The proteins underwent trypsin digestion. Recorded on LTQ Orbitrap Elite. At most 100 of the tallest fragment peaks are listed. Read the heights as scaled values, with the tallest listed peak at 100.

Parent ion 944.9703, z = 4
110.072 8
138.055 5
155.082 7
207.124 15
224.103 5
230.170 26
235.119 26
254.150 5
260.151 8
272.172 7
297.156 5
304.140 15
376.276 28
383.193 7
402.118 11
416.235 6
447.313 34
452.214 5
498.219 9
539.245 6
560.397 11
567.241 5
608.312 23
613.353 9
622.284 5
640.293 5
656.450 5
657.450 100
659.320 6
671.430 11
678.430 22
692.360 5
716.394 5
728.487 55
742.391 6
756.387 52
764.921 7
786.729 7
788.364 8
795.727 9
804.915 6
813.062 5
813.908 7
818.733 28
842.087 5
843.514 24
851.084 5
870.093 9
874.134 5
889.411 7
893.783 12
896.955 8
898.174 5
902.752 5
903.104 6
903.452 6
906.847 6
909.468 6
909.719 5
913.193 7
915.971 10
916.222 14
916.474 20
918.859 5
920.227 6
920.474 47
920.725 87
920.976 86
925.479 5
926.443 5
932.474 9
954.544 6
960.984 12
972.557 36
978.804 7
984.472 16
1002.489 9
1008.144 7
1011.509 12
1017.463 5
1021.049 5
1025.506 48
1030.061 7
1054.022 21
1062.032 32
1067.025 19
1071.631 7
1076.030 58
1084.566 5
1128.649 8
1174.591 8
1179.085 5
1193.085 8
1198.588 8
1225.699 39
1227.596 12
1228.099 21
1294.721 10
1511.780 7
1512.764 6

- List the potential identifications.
  [+229.1629]-GENEETLGRPAQPPSAGETPHS[+79.9663]PGVEDAPIAK[+229.1629]
Est. probability: 0.99

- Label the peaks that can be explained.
  376.276: y1; 447.313: y2; 560.397: y3; 657.450: y4; 728.487: y5; 843.514: y6; 972.557: y7; 1071.631: y8; 1128.649: y9; 1225.699: y10; 613.353: y10²⁺; 813.908: y13²⁺; 416.235: b2; 659.320: b4; 788.364: b5; 889.411: b6; 1002.489: b7; 608.312: b9²⁺; 692.360: b11²⁺; 756.387: b12²⁺; 804.915: b13²⁺; 896.955: b15²⁺; 932.474: b16²⁺; 960.984: b17²⁺; 1025.506: b18²⁺; 1076.030: b19²⁺; 1193.085: b21²⁺; 795.727: b21³⁺; 902.752: b24³⁺; 954.544: y7-H2O; 1294.721: y11-H3PO4; 716.394: y12-H3PO4²⁺; 764.921: y13-H3PO4²⁺; 1084.566: y20-H3PO4²⁺; 1198.588: b9-NH3; 1067.025: b19-H2O²⁺; 1227.596: b22-H3PO4²⁺; 920.474: precursor-H3PO4⁴⁺; 155.082: int(PG); 207.124: int(PH-CO); 235.119: int(PH); 254.150: int(PGV); 297.156: int(PAQ); 383.193: int(PGVE); 402.118: int(PHS[+79.9663]); 498.219: int(PGVED); 539.245: int(PPSAGE); 110.072: immonium H; 230.170: whole tag; 920.725: precursor-H3PO4⁴⁺ 13C; 920.976: precursor-H3PO4⁴⁺ 13C2; 1228.099: b22-H3PO4²⁺ 13C

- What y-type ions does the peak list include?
  y1, y2, y3, y4, y5, y6, y7, y8, y9, y10 and y13.